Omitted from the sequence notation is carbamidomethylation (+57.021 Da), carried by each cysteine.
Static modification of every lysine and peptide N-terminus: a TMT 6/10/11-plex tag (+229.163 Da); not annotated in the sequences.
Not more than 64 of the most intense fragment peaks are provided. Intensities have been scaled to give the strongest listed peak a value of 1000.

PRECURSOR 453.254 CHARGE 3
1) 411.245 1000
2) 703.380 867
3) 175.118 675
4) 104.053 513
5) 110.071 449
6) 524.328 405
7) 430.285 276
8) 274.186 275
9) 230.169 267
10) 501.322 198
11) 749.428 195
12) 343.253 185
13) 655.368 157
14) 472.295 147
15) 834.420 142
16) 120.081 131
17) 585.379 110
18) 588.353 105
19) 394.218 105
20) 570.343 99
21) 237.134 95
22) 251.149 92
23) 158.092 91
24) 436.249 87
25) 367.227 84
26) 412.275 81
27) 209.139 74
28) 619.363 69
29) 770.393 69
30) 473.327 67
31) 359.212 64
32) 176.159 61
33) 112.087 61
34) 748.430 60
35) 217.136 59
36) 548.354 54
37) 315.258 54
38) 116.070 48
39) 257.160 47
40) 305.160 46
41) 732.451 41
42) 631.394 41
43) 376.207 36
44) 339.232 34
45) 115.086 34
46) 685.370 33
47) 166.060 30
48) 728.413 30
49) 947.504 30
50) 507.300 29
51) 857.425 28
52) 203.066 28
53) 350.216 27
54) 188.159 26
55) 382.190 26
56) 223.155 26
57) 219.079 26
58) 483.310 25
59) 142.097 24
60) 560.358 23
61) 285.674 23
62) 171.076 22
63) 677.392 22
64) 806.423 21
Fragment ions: 175.118 (y1 +R), 274.186 (y2 +V), 411.245 (y3 +H), 524.328 (y4 +L), 655.368 (y5 +M), 770.393 (y6 +D), 857.425 (y7 +S), 343.253 (b1 +L), 430.285 (b2 +S), 501.322 (b3 +A), 588.353 (b4 +S), 703.380 (b5 +D), 834.420 (b6 +M), 947.504 (b7 +L), 158.092 (y1-NH3), 257.160 (y2-NH3), 394.218 (y3-NH3), 507.300 (y4-NH3), 412.275 (b2-H2O), 483.310 (b3-H2O), 570.343 (b4-H2O), 685.370 (b5-H2O), 315.258 (a1), 473.327 (a3), 560.358 (a4), 806.423 (a6), 203.066 (int. SD), 209.139 (int. HV-CO), 223.155 (int. LH-CO), 237.134 (int. HV), 251.149 (int. LH), 350.216 (int. LHV), 382.190 (int. MLH), 104.053 (immonium M), 110.071 (immonium H), 112.087 (immonium R-NH3), 230.169 (whole tag)
Candidate: LSASDMLHVR, very high
Calculated mass: 1356.7387 Da | Backbone bonds with an ion: 9 of 9 | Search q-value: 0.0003 | Observed mass: 1356.740 Da

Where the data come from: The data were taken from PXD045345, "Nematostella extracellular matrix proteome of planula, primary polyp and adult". Taxonomy: Nematostella vectensis. Recorded for this sample: material: decellularized mesoglea (extracellular matrix). Peptides were produced with trypsin as the protease. The instrument was Q Exactive.